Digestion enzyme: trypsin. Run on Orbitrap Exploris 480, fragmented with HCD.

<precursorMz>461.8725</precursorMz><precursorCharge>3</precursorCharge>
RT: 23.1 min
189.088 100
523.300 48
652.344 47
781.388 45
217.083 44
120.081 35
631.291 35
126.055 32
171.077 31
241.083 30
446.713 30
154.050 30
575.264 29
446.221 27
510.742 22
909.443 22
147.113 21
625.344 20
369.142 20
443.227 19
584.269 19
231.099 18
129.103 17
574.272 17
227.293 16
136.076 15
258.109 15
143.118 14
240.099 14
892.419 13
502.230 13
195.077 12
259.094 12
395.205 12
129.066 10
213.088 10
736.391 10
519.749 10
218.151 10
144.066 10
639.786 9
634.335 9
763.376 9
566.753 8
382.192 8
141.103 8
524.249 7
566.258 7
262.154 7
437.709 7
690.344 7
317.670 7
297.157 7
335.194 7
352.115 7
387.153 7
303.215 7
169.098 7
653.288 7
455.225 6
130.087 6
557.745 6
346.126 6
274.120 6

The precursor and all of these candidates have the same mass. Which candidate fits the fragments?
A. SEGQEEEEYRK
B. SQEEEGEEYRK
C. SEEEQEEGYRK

C, i.e. SEEEQEEGYRK. Matched b and y ions per candidate: 4 for A, 3 for B and 12 for C.

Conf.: 0.99
Labelled peaks: 147.113 = y1, 303.215 = y2, 523.300 = y4, 262.154 = y4(2+), 652.344 = y5, 781.388 = y6, 909.443 = y7, 455.225 = y7(2+), 519.749 = y8(2+), 584.269 = y9(2+), 217.083 = b2, 346.126 = b3, 129.103 = y1-H2O, 130.087 = y1-NH3, 634.335 = y5-H2O, 317.670 = y5-H2O(2+), 763.376 = y6-H2O, 382.192 = y6-H2O(2+), 892.419 = y7-NH3, 446.221 = y7-H2O(2+), 446.713 = y7-NH3(2+), 510.742 = y8-H2O(2+), 575.264 = y9-H2O(2+), 639.786 = y10-H2O(2+), 189.088 = a2, 231.099 = int. EE-CO, 240.099 = int. EQ-H2O, 241.083 = int. EE-H2O, 258.109 = int. EQ, 259.094 = int. EE, 369.142 = int. EEQ-H2O, 387.153 = int. EEQ, 136.076 = Y immonium